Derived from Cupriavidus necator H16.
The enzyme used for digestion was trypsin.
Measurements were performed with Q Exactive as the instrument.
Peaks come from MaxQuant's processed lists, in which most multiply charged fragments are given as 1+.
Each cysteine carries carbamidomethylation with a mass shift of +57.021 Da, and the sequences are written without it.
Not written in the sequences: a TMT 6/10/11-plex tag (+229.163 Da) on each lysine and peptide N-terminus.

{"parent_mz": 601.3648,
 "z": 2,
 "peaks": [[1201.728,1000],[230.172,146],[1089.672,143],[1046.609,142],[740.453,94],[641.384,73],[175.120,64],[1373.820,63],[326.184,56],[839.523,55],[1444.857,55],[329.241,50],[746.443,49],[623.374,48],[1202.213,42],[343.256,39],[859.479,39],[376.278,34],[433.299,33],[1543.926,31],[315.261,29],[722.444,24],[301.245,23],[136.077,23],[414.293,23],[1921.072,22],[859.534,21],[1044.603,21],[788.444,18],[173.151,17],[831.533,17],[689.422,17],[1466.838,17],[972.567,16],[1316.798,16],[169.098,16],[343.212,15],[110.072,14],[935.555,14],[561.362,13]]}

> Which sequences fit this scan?
IAFQGLPAR
ID confidence: 0.99

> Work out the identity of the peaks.
175.120 → y1
343.212 → y3
641.384 → y6
788.444 → y7
859.479 → y8
343.256 → b1
414.293 → b2
561.362 → b3
689.422 → b4
746.443 → b5
859.534 → b6
326.184 → y3-NH3
315.261 → a1
831.533 → a6
1201.728 → prec
230.172 → tag ion

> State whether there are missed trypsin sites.
No missed sites.

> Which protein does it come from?
Urocanate hydratase (hutU1, Q0K7C9), residues 409 to 417.